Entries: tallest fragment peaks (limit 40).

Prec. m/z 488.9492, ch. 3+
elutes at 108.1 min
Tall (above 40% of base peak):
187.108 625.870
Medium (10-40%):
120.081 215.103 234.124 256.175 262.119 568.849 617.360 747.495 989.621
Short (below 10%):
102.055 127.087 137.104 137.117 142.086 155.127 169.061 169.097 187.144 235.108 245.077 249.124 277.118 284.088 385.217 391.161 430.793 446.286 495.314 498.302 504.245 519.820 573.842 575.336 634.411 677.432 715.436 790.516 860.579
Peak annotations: 155.127 y1 +K[Label:13C(6)15N(2)] | 256.175 y2 +T | 385.217 y3 +E | 498.302 y4 +I | 634.411 y5 +K[Label:13C(6)15N(2)] | 747.495 y6 +I | 860.579 y7 +L | 430.793 y7++ | 989.621 y8 +E | 495.314 y8++ | 568.849 y9++ +F | 625.870 y10++ +N | 215.103 b2 +DV | 137.117 y1-H2O | 617.360 y10-NH3++ | 187.108 a2 | 234.124 NF-CO internal | 249.124 FE-CO internal | 262.119 NF internal | 277.118 FE internal | 391.161 NFE internal | 504.245 NFEL internal | 102.055 Imm-E | 120.081 Imm-F
Best candidate: DVNFELIK[Label:13C(6)15N(2)]IETK[Label:13C(6)15N(2)] (prob. 0.99)
PTMs: a heavy SILAC label on K8 and a heavy SILAC label on K12; Theoretical neutral mass: 1463.8206 Da; Intensity explained: 81%; Bond coverage: 10 of 11; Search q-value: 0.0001; Order not shown by the fragments: D1-V2

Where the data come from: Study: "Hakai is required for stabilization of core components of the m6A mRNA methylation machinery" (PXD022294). The specimen is from Drosophila melanogaster. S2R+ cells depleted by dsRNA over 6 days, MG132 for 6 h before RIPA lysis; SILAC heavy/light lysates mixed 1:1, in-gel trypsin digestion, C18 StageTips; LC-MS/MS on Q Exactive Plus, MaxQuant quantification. Recorded for this sample: strain: S2R+; material: cells; silac mix: Hakai knockdown (heavy) vs lacZ control knockdown (light), forward. Protein digestion was performed with trypsin. The instrument was Q Exactive Plus, and the fragmentation method was HCD.